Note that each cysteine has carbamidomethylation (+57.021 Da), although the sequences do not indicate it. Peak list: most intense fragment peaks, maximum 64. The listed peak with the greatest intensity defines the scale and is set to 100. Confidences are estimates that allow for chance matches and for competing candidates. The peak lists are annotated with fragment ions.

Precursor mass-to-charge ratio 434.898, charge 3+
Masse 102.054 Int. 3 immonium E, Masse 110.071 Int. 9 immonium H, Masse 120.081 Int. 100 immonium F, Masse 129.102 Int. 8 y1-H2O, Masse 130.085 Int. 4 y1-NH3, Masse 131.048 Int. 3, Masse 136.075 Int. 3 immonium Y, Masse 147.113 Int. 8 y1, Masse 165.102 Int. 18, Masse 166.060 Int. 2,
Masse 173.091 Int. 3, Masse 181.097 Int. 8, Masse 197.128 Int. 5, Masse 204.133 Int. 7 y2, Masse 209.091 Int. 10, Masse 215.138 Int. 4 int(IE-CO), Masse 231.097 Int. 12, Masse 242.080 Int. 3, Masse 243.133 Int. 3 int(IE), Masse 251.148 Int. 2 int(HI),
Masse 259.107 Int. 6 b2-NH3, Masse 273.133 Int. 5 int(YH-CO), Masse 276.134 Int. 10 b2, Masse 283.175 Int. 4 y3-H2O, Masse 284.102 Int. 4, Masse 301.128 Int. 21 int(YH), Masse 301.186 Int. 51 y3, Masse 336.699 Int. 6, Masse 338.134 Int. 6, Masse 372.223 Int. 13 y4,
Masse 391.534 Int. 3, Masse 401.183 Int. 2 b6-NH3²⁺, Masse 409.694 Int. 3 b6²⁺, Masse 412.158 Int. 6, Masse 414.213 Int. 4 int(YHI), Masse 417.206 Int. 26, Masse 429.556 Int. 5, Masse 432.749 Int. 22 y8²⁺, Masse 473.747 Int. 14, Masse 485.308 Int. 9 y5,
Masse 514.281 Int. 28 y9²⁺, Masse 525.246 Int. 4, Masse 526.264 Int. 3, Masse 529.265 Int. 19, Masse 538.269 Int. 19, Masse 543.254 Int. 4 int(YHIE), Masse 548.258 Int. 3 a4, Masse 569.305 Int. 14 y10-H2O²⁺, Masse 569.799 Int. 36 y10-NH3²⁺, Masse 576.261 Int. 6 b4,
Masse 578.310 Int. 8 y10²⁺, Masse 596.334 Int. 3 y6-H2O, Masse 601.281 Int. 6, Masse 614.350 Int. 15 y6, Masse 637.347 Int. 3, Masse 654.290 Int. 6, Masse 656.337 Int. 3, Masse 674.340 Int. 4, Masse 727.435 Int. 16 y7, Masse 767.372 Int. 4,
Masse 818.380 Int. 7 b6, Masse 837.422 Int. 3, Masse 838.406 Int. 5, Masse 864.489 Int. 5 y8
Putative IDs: {"FQYHIEIAPGK": 0.99}
Modifications: none
Elemental formula: C62H91N15O16
Theoretical neutral mass: 1301.6768 Da
Cleavages seen: 10 of 10
Neutral mass: 1301.672 Da
Residues whose order the peaks leave open: none

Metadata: Sample conditions: run type: standard. The data were collected using HCD fragmentation. Sample: chemically synthesised peptides.